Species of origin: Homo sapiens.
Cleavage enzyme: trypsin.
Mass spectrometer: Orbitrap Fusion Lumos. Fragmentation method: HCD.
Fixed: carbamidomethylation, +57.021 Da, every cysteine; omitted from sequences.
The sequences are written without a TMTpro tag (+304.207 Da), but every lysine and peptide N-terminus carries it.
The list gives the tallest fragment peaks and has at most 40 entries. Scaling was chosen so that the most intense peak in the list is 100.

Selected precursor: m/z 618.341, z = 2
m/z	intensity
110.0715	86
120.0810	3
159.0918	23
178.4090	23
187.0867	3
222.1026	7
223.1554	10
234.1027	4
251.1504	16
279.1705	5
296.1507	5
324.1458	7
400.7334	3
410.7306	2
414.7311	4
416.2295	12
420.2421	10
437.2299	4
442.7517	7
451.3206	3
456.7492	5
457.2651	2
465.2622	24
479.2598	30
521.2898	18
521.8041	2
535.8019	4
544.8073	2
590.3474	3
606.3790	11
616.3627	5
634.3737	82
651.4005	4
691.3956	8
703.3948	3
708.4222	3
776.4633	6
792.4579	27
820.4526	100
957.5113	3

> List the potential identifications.
1) DTLWHLF	0.99

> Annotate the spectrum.
110.07 -> imm(H), 120.08 -> imm(F), 159.09 -> imm(W), 223.16 -> int. HL-CO, 251.15 -> int. HL, 279.17 -> y2, 296.15 -> int. WH-CO, 324.15 -> int. WH, 416.23 -> y3, 420.24 -> b1, 437.23 -> int. LWH, 479.26 -> b5++, 521.29 -> b2, 535.80 -> b6++, 606.38 -> a3, 616.36 -> b3-H2O, 634.37 -> b3, 792.46 -> a4, 820.45 -> b4, 957.51 -> b5